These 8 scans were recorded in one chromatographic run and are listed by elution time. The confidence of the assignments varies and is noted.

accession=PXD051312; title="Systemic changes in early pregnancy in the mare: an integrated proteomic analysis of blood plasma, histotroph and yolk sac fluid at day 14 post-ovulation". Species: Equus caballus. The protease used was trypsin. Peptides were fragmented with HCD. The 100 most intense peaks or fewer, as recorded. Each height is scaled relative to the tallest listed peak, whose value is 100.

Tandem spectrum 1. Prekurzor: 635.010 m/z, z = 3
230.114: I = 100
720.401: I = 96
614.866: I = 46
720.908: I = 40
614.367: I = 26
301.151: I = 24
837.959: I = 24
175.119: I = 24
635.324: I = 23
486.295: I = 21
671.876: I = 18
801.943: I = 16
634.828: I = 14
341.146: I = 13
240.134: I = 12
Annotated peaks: 175.119 [y1], 486.295 [y9++], 614.367 [y11++], 671.876 [y12++], 720.401 [y13++], 801.943 [y14++], 230.114 [b2], 301.151 [b3], 341.146 [int(PDQ)], 720.908 [y13++ isotope]
Best candidate: TQAYPDQKPGTSGLRKR
Match probability: 90%
Other possibilities: -
Modifications: none
Explained intensity: 76%
Species: Equus caballus

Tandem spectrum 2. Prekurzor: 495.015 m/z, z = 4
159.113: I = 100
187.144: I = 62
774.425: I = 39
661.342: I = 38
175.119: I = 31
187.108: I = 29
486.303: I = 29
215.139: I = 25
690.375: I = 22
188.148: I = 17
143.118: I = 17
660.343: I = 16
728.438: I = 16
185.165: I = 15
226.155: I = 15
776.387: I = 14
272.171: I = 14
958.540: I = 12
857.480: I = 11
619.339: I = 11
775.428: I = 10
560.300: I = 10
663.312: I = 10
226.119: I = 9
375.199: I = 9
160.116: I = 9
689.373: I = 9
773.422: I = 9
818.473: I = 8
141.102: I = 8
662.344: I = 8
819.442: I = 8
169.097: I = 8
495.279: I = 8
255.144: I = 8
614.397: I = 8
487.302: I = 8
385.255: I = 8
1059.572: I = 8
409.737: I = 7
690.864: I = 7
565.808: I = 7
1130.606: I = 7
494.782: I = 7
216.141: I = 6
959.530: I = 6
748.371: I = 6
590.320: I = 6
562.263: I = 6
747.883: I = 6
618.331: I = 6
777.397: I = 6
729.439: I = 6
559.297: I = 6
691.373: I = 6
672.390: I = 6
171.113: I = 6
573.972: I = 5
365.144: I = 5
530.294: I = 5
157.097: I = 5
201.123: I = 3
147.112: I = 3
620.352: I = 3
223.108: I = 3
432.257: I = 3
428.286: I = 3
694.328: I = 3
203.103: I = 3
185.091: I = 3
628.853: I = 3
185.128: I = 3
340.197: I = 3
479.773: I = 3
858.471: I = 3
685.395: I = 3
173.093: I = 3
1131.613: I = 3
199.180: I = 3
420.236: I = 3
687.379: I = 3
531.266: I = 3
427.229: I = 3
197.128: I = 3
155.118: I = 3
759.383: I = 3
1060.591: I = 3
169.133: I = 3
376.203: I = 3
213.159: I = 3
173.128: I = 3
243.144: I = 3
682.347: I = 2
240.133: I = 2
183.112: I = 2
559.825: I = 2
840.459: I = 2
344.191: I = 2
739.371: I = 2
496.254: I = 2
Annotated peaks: 175.119 [y1], 272.171 [y2], 385.255 [y3], 486.303 [y4], 614.397 [y5], 728.438 [y6], 857.480 [y7], 958.540 [y8], 479.773 [y8++], 1059.572 [y9], 530.294 [y9++], 1130.606 [y10], 565.808 [y10++], 690.864 [y12++], 747.883 [y13++], 573.972 [y15+++], 187.108 [b2], 255.144 [y2-NH3], 840.459 [y7-NH3], 420.236 [y7-H2O++], 682.347 [y12-NH3++], 739.371 [y13-NH3++], 169.097 [b2-H2O], 240.133 [b3-H2O], 159.113 [a2], 340.197 [int(PKN)], 344.191 [int(NKT)], 365.144 [int(NSY)], 427.229 [int(PKNS)], 160.116 [a2 isotope], 487.302 [y4 isotope], 729.439 [y6 isotope], 1131.613 [y10 isotope]
Best candidate: SVAPKNSYATTENKTLPR
Match probability: 99%
Other possibilities: -
Modifications: none
Explained intensity: 40%
Species: Equus caballus

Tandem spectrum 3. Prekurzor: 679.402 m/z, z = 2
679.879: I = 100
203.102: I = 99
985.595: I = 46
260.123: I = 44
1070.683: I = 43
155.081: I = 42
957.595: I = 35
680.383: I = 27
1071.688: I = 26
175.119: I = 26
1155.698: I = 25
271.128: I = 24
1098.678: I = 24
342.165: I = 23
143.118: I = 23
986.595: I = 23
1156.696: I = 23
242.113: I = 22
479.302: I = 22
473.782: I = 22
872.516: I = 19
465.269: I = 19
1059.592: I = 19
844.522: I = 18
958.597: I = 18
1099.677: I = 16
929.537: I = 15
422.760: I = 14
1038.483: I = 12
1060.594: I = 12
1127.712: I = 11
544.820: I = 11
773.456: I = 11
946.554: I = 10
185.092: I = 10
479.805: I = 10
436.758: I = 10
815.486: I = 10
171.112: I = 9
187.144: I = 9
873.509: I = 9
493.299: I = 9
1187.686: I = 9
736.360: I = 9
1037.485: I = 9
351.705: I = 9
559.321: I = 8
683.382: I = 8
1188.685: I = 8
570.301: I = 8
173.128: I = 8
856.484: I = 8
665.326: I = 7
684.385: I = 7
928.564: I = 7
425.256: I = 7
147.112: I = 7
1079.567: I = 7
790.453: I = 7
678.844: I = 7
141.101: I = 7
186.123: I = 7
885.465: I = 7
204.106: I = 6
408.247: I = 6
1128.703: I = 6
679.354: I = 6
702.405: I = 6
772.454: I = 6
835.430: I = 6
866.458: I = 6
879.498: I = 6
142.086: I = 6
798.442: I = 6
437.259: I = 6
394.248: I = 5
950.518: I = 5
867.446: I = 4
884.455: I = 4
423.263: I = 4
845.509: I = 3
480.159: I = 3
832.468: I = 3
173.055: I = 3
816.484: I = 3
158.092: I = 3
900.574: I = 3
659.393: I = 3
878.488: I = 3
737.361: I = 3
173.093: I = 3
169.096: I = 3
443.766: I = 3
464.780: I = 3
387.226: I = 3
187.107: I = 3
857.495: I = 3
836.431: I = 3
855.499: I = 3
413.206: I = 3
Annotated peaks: 203.102 [y2], 260.123 [y3], 855.499 [y8], 1059.592 [y10], 1187.686 [y11], 171.112 [b2], 659.393 [b6], 387.226 [b7++], 872.516 [b8], 436.758 [b8++], 985.595 [b9], 493.299 [b9++], 1098.678 [b10], 1155.698 [b11], 185.092 [y2-H2O], 242.113 [y3-H2O], 143.118 [a2], 957.595 [a9], 1070.683 [a10], 204.106 [y2 isotope], 437.259 [b8++ isotope], 958.597 [a9 isotope], 986.595 [b9 isotope], 1060.594 [y10 isotope], 1071.688 [a10 isotope], 1099.677 [b10 isotope], 1156.696 [b11 isotope], 1188.685 [y11 isotope]
Best candidate: AVKGFRNVIIGPS
Match probability: 99%
Other possibilities: -
Modifications: none
Explained intensity: 45%
Species: Equus caballus

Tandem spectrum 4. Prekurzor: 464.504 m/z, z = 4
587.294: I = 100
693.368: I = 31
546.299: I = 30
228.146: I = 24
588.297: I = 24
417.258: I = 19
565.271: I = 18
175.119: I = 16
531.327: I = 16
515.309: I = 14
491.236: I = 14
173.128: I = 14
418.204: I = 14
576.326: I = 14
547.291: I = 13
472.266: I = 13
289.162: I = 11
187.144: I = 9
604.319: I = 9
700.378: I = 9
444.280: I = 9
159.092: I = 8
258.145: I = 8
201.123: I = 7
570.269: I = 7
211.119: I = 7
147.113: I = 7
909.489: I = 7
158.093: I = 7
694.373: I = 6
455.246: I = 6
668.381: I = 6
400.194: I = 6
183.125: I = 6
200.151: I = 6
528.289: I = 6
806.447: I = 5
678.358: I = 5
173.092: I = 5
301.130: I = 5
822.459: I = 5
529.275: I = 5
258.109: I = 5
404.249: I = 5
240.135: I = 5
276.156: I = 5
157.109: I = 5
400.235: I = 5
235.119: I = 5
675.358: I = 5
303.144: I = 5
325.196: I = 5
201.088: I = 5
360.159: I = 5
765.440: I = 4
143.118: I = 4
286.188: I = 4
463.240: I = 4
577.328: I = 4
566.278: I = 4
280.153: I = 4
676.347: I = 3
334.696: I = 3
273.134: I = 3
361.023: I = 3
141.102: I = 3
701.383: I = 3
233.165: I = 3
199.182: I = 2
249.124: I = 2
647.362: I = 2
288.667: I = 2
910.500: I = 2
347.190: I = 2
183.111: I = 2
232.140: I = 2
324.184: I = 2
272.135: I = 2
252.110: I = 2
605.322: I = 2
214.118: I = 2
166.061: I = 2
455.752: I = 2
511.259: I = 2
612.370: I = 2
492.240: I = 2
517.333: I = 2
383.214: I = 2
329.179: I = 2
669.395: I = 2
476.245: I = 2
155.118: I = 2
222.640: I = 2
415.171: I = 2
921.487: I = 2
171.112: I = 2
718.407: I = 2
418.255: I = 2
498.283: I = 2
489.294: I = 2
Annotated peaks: 175.119 [y1], 232.140 [y2], 531.327 [y5], 668.381 [y6], 334.696 [y6++], 765.440 [y7], 822.459 [y8], 909.489 [y9], 455.246 [y9++], 491.236 [b4], 604.319 [b5], 675.358 [b6], 157.109 [y1-H2O], 158.093 [y1-NH3], 546.299 [y11-H2O++], 303.144 [b2-NH3], 587.294 [b5-NH3], 329.179 [b6-H2O++], 463.240 [a4], 576.326 [a5], 647.362 [a6], 240.135 [int(LSG-H2O)], 258.145 [int(LSG)], 455.752 [y9++ isotope], 492.240 [b4 isotope], 577.328 [a5 isotope], 588.297 [b5-NH3 isotope], 605.322 [b5 isotope], 910.500 [y9 isotope]
Best candidate: YRGNLAASLSGPHSIVGR
Match probability: 99%
Other possibilities: -
Modifications: none
Explained intensity: 43%
Species: Equus caballus
Another precursor seems to contribute: RAPFDLFENRK (3+), giving 147.113 [y1], 228.146 [b2], 325.196 [b3], 417.258 [y3], 472.266 [b4], 693.368 [y5], 700.378 [b6], 806.447 [y6]

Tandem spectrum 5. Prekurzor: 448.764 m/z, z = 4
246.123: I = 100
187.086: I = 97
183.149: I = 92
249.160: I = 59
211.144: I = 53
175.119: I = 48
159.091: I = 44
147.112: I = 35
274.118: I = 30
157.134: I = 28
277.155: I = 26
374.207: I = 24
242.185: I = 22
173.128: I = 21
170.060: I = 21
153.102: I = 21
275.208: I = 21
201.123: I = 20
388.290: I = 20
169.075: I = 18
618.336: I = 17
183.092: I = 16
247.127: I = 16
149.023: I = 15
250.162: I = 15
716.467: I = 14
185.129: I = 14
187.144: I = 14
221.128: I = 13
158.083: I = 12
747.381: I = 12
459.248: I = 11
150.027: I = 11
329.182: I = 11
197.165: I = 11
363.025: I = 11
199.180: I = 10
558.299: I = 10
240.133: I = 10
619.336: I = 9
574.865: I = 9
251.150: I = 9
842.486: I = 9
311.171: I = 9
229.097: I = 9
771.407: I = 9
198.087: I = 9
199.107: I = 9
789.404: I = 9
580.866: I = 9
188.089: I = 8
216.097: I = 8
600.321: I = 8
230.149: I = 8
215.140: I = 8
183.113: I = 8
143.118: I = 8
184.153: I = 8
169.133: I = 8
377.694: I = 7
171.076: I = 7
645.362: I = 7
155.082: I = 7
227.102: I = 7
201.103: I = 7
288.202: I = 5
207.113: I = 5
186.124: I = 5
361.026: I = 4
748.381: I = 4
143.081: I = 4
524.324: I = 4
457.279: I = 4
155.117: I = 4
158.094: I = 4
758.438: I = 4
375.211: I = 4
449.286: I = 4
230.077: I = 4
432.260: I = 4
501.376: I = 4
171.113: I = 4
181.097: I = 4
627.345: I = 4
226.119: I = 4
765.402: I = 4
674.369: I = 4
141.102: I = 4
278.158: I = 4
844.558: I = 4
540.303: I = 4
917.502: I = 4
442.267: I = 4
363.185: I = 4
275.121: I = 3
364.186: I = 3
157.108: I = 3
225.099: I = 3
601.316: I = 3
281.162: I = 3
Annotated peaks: 147.112 [y1], 275.208 [y2], 388.290 [y3], 501.376 [y4], 716.467 [y6], 844.558 [y7], 274.118 [b2], 246.123 [a2], 311.171 [int(NTI-H2O)], 329.182 [int(NTI)], 364.186 [int(YLS)], 374.207 [int(PLY)], 442.267 [int(NTIL)], 457.279 [int(KNTI)], 159.091 [W immonium], 247.127 [a2 isotope], 275.121 [b2 isotope], 375.211 [int(PLY) isotope]
Best candidate: SWPLYLSTKNTILKK
Match probability: 99%
Other possibilities: -
Modifications: none
Explained intensity: 25%
Species: Equus caballus

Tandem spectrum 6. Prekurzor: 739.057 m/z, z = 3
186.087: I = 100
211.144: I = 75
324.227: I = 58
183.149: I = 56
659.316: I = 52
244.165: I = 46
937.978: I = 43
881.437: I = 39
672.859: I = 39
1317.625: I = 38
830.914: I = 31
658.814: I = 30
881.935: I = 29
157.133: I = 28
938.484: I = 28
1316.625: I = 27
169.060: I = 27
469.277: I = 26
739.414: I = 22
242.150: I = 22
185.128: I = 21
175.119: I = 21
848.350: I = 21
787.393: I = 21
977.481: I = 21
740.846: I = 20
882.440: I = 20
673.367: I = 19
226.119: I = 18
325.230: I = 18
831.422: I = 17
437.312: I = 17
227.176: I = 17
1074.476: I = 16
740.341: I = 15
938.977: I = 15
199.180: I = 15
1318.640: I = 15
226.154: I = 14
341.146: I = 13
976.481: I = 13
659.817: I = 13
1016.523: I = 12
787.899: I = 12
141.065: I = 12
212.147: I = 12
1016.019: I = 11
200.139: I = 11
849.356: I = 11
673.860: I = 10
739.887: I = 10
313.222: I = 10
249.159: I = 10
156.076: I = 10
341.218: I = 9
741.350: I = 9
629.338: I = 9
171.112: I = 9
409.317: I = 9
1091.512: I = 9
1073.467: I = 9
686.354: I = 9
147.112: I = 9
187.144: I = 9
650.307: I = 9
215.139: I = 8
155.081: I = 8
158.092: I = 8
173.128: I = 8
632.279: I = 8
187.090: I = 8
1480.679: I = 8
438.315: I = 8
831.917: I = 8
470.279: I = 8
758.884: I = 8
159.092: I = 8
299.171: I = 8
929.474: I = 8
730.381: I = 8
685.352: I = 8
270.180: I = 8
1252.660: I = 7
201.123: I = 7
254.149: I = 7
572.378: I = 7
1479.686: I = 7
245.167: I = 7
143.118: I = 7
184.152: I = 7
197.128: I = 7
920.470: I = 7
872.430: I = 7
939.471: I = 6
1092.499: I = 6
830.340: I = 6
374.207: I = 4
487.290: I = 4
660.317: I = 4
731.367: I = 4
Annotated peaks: 175.119 [y1], 672.859 [y13++], 730.381 [y14++], 758.884 [y15++], 787.393 [y16++], 830.914 [y17++], 881.437 [y18++], 937.978 [y19++], 1016.019 [y21++], 185.128 [b2], 242.150 [b3], 341.218 [b4], 158.092 [y1-NH3], 872.430 [y18-H2O++], 157.133 [a2], 313.222 [a4], 270.180 [int(IGV)], 673.367 [y13++ isotope], 787.899 [y16++ isotope], 831.422 [y17++ isotope], 831.917 [y17++ 2nd isotope], 881.935 [y18++ isotope], 882.440 [y18++ 2nd isotope], 938.484 [y19++ isotope], 938.977 [y19++ 2nd isotope], 939.471 [y19++ 3rd isotope], 1016.523 [y21++ isotope]
Best candidate: AIGVLTSGGDAQGMNAAVRAVTR
Match probability: 99%
Other possibilities: -
Modifications: none
Explained intensity: 30%
Species: Equus caballus

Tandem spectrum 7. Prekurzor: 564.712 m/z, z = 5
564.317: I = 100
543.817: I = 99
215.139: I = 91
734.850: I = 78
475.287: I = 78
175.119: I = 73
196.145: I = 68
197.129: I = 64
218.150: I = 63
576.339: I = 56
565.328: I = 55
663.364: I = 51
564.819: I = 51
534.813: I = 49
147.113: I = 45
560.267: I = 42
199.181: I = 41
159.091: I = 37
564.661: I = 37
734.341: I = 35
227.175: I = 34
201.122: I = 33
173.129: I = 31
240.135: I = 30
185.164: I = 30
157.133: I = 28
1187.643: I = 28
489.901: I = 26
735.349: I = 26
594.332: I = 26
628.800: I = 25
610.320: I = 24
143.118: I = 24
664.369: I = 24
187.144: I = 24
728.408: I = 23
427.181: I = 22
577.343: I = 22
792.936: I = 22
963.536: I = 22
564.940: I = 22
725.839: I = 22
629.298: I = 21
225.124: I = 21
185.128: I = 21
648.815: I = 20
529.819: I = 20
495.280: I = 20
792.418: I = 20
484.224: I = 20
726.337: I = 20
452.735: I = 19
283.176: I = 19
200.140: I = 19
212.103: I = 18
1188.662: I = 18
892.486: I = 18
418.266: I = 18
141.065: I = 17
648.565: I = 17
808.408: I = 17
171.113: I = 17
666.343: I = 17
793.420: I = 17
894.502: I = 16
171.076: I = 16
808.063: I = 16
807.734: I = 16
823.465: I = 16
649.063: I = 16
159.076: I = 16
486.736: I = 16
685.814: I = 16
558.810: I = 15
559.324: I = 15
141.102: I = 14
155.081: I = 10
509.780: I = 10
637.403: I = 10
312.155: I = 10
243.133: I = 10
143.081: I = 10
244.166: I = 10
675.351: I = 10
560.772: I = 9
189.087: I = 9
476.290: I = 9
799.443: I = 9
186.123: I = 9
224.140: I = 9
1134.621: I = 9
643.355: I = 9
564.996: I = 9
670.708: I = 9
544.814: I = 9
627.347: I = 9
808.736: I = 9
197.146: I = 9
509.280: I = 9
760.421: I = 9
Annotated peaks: 147.113 [y1], 218.150 [y2], 418.266 [y4], 475.287 [y5], 576.339 [y6], 663.364 [y7], 792.418 [y8], 243.133 [b2], 1134.621 [b10], 200.140 [y2-H2O], 201.122 [y2-NH3], 225.124 [b2-H2O], 312.155 [b3-H2O], 427.181 [b4-H2O], 452.735 [b8-H2O++], 509.280 [b9-H2O++], 558.810 [b10-H2O++], 1187.643 [b11-H2O], 594.332 [b11-H2O++], 643.355 [b12-NH3++], 215.139 [a2], 283.176 [int(PGK)], 476.290 [y5 isotope], 509.780 [b9-H2O++ isotope], 577.343 [y6 isotope], 664.369 [y7 isotope], 793.420 [y8 isotope]
Best candidate: ELSDIAHRIVAPGKGILAADESTGSIAK
Match probability: 90%
Other possibilities: -
Modifications: none
Explained intensity: 29%
Species: Equus caballus

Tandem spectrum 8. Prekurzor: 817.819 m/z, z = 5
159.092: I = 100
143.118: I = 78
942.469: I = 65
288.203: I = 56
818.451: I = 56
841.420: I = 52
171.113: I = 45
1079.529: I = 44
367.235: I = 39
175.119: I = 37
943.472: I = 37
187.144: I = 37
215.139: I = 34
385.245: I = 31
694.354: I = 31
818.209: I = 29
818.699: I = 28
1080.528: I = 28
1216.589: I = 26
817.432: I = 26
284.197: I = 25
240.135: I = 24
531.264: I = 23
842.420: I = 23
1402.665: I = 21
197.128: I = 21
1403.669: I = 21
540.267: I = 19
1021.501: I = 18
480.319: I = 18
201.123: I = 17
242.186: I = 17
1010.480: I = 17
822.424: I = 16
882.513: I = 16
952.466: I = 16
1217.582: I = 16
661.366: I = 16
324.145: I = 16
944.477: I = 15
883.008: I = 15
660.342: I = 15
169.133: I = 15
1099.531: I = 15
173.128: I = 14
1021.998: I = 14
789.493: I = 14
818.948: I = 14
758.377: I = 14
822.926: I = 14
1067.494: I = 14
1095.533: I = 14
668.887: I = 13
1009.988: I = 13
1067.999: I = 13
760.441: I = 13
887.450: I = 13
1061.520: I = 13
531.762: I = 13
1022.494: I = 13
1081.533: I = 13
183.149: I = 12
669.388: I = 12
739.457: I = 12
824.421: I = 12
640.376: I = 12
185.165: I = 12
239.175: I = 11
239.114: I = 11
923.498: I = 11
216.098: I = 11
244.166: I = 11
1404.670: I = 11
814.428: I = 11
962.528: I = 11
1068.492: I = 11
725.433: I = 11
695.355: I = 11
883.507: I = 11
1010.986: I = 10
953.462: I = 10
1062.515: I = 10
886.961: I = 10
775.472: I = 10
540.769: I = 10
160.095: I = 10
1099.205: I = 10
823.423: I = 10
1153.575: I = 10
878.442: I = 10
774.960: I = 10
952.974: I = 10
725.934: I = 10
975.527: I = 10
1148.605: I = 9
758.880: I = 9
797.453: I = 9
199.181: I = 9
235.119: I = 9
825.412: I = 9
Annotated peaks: 175.119 [y1], 288.203 [y2], 694.354 [y5], 841.420 [y6], 942.469 [y7], 1079.529 [y8], 540.267 [y8++], 1216.589 [y9], 1402.665 [y10], 758.377 [y11++], 822.424 [y12++], 952.466 [y14++], 1009.988 [y15++], 1067.494 [y16++], 171.113 [b2], 284.197 [b3], 385.245 [b4], 789.493 [b7], 1061.520 [y8-H2O], 531.264 [y8-H2O++], 878.442 [y13-NH3++], 367.235 [b4-H2O], 480.319 [b5-H2O], 143.118 [a2], 173.128 [int(VT-CO)], 187.144 [int(LT-CO)], 197.128 [int(LT-H2O)], 201.123 [int(VT)], 215.139 [int(LT)], 216.098 [int(TN)], 239.114 [int(HT)], 242.186 [int(LK)], 324.145 [int(WH)], 159.092 [W immonium], 160.095 [W immonium isotope], 531.762 [y8-H2O++ isotope], 540.769 [y8++ isotope], 695.355 [y5 isotope], 758.880 [y11++ isotope], 822.926 [y12++ isotope], 823.423 [y12++ 2nd isotope], 842.420 [y6 isotope], 943.472 [y7 isotope], 944.477 [y7 2nd isotope], 952.974 [y14++ isotope], 1062.515 [y8-H2O isotope], 1067.999 [y16++ isotope], 1068.492 [y16++ 2nd isotope], 1080.528 [y8 isotope], 1081.533 [y8 2nd isotope], 1217.582 [y9 isotope], 1403.669 [y10 isotope], 1404.670 [y10 2nd isotope]
Best candidate: GILTLKYPIEHGIVTNW(ox)DDMEKIWHHTFYNELR
Match probability: 70%
Other possibilities: GILTLKYPIEH(ox)GIVTNWDDMEKIWHHTFYNELR (confidence 10%)